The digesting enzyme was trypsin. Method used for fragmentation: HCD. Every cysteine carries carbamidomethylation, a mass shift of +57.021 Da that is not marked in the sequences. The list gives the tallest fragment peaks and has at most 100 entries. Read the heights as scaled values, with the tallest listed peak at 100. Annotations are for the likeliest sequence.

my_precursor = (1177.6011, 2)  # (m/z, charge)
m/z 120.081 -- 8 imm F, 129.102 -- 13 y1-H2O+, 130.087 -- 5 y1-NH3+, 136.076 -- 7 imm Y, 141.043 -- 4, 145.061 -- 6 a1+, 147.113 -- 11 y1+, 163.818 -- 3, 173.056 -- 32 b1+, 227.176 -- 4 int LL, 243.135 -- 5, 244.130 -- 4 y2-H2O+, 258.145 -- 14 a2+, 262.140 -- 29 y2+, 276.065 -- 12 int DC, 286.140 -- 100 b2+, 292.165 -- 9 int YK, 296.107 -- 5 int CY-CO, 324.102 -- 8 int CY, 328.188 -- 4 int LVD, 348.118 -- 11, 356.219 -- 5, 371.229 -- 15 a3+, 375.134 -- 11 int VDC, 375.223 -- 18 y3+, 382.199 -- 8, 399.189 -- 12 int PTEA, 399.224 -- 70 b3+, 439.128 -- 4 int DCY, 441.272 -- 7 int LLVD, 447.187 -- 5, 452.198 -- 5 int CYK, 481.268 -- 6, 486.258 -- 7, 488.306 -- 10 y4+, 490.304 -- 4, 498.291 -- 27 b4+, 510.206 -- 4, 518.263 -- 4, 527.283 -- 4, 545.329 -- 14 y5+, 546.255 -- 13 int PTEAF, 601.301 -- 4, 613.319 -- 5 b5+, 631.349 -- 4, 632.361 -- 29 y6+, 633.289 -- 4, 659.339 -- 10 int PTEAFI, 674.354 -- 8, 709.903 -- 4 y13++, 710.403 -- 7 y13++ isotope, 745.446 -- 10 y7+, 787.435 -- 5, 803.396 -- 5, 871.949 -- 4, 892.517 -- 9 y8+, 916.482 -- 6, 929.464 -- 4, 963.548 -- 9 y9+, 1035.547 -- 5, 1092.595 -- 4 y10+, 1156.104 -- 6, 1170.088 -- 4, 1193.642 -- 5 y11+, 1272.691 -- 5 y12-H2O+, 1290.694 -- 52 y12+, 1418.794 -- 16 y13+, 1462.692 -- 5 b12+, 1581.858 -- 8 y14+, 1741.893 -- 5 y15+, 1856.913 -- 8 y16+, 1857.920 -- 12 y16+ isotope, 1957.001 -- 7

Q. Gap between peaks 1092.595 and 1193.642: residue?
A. Taking the difference yields 101.047, in agreement with threonine (T), residue mass 101.048.

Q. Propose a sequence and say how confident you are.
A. [+43.0058]-ELLVDCYKPTEAFISGLLDK (0.99)

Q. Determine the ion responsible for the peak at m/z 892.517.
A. m/z 892.517 is due to y8+, that is, the last 8 residues (FISGLLDK), charge 1+.

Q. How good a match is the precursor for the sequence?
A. The m/z should be 1177.6011 in theory, so the error is 0.0 ppm.

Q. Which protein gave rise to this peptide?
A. Protein phosphatase 1 regulatory subunit 14B (PPP1R14B, Q96C90), residues 115 to 134.

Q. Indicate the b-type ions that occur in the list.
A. b1, b2, b3, b4, b5 and b12.